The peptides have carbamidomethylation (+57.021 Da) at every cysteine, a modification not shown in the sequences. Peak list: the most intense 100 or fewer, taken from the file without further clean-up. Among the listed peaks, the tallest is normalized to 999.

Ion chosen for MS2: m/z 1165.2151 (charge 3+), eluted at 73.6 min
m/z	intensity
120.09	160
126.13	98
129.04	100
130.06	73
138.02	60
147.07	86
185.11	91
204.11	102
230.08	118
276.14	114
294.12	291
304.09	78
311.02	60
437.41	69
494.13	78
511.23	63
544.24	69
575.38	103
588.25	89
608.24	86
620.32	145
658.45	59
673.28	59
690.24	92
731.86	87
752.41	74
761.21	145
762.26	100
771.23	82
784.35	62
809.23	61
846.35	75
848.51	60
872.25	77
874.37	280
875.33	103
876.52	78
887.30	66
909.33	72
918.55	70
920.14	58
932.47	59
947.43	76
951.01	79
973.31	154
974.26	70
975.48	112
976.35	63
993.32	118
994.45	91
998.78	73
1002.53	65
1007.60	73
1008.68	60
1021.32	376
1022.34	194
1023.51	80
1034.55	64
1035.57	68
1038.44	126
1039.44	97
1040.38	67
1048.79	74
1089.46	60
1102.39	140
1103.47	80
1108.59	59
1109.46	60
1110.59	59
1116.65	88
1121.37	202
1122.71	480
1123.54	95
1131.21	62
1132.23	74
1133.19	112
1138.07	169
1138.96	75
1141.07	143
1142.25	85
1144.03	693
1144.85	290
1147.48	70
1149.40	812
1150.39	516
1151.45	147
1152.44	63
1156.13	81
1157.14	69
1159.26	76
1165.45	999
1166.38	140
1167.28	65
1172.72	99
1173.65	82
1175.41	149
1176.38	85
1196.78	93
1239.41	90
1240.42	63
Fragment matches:
y1+ 147.07
y3++ 204.11
y2+ 294.12
b2+ 304.09
y4+ 494.13
b8++ 511.23
b9++ 575.38
y5+ 608.24
y10++ 620.32
b5-NH3+ 673.28
b5+ 690.24
b6+ 761.21
y6+ 771.23
y14++ 784.35
a7+ 846.35
y7+ 872.25
b7+ 874.37
b7+ isotope 875.33
y17++ 951.01
y8+ 973.31
y8+ isotope 974.26
b8+ 1021.32
b8+ isotope 1022.34
y9+ 1102.39
y9+ isotope 1103.47
b9+ 1149.40
b9+ isotope 1150.39
p-H2O+++ 1159.26
b21++ 1196.78
y10+ 1239.41
y10+ isotope 1240.42
Peptide candidates:
  FRCPEALFQPSFLGM(ox)ESAGIHETTYNSIM(ox)K (99%)
Molecular formula: C154H233N39O48S3
Error: +2.4 ppm
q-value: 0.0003
Measured neutral mass: 3492.623 Da

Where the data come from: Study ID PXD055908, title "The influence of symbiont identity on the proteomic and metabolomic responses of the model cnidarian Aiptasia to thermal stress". Source species: Exaiptasia diaphana. Host fraction separated from symbionts by centrifugation, freeze-dried; proteins from metabolite-extraction pellet by filter-aided prep (SDC, reduction, alkylation, trypsin), C18 desalting; nanoLC C18 gradient, Orbitrap Fusion Lumos DDA top-20 HCD, ion-trap MS2. The sample: material: host tissue fraction (symbionts removed). Digested with trypsin. Spectra were acquired by HCD fragmentation; the instrument was Orbitrap Fusion Lumos. Fragment masses are of low resolution, good to about 0.5 m/z.